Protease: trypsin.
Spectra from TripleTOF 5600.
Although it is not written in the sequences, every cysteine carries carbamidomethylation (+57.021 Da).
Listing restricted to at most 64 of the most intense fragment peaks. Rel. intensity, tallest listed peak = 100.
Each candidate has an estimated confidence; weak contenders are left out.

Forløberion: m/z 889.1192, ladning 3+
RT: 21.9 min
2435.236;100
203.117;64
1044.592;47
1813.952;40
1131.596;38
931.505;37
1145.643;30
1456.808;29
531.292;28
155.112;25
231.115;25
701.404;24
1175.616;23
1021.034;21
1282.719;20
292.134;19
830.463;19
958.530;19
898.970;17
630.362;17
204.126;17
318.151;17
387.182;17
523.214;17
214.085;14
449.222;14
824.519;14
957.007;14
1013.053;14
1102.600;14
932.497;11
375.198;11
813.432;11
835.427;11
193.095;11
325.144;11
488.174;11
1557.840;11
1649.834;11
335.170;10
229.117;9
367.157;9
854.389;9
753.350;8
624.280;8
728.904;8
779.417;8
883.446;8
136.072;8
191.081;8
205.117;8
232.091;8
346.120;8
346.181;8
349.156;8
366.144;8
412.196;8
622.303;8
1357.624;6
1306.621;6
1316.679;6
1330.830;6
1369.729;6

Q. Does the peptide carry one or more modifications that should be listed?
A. No modifications to list.

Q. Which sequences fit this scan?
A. VMSSGYQVQQTSSHTLTEAVGVAER (confidence 99%)

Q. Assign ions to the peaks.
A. 203.12 a_2, 229.12 y_4-NH3^2, 231.12 b_2, 292.13 int YQ, 318.15 b_3, 349.16 int GYQ, 375.20 y_3, 387.18 b_4-H2O, 531.29 y_5, 630.36 y_6, 701.40 y_7, 728.90 y_14^2, 753.35 b_7, 779.42 y_15^2, 813.43 y_8-NH3, 830.46 y_8, 883.45 p-NH3^3, 898.97 y_17-NH3^2, 931.51 y_9, 932.50 y_9 isotope, 957.01 y_18^2, 1021.03 y_19^2, 1044.59 y_10, 1102.60 y_20^2, 1145.64 y_11, 1282.72 y_12, 1369.73 y_13, 1456.81 y_14, 1557.84 y_15, 1813.95 y_17, 2435.24 y_23

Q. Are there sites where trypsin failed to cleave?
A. No, none.

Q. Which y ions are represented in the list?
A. y3, y5, y6, y7, y8, y9, y10, y11, y12, y13, y14, y15, y17, y18, y19, y20 and y23.

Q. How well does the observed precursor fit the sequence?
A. m/z calculated: 889.1011. Resulting error: +20.4 ppm.

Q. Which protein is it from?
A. Muc22p (MUC22, A0A922IQH8), residues 1504 to 1528.